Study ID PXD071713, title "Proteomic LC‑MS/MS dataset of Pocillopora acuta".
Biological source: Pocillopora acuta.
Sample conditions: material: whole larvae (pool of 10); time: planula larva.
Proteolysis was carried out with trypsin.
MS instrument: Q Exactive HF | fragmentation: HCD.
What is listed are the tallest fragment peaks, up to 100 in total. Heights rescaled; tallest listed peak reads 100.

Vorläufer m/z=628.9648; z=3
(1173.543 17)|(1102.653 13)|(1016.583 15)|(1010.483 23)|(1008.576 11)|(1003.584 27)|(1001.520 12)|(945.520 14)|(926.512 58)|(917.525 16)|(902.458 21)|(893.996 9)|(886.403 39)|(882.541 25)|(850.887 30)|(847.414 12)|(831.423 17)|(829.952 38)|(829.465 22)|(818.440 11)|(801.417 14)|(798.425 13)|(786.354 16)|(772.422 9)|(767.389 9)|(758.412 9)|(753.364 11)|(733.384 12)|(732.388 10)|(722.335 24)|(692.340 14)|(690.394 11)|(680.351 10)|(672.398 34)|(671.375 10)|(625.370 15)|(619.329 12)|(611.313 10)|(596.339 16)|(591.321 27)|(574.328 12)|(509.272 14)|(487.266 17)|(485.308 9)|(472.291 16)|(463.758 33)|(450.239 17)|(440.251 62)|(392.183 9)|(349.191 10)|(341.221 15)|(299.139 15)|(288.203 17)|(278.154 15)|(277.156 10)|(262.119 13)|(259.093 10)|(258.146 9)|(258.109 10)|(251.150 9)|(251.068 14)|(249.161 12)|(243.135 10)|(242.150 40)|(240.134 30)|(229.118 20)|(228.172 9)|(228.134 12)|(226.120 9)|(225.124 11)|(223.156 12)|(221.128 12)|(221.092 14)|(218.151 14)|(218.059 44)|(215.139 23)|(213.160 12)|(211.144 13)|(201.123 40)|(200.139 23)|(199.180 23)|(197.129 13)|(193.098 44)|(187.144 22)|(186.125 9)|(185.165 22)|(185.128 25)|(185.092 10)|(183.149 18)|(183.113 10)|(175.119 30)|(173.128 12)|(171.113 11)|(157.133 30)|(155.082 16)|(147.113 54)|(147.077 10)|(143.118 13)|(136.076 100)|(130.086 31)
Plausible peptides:
1. IAEQAERYEDMVTAMK 0.99
PTMs: none
Formula: C79H129N21O28S2
Mass error: -1.7 ppm
Cleavages seen: 8 of 15
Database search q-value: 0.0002
Residues the ladder does not order: E3-Q4, A5-D10, M11-V12
Peak identities:
130.086 → y1-NH3
136.076 → immonium Y
147.113 → y1
157.133 → a2
185.128 → b2
278.154 → y2
349.191 → y3
450.239 → y4
680.351 → y6
722.335 → y12++
850.887 → y14++
886.403 → y15++